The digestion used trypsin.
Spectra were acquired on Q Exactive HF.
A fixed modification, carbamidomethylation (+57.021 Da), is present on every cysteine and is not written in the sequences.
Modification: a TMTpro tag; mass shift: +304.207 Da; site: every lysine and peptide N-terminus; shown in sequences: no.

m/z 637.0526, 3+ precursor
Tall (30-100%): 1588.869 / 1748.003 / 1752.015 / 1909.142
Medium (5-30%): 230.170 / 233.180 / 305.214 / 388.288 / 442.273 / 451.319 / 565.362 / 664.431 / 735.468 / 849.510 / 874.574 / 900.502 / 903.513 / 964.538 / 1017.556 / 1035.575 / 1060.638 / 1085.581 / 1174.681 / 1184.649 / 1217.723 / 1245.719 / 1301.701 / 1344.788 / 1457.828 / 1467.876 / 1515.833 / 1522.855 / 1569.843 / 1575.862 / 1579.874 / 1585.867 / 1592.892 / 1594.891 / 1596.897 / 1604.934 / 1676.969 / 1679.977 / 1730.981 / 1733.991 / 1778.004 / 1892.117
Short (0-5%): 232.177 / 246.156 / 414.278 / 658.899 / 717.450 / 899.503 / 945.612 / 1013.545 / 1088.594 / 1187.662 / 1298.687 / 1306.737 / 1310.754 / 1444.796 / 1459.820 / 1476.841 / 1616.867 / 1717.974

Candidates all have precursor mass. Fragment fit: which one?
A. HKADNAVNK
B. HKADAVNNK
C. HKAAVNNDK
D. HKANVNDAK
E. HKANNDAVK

Choose A, HKADNAVNK. The counts of b and y ions that match are 15 for A, 11 for B, 7 for C, 7 for D and 7 for E.

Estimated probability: 99%
What each peak is:
whole tag	305.214
a1	414.278
b1	442.273
y1	451.319
y2	565.362
y3	664.431
y4	735.468
y5	849.510
b2	874.574
b3	945.612
y6	964.538
y7-H2O	1017.556
y7	1035.575
b4	1060.638
b5	1174.681
a6	1217.723
b6	1245.719
b7	1344.788
y8	1467.876
parent	1909.142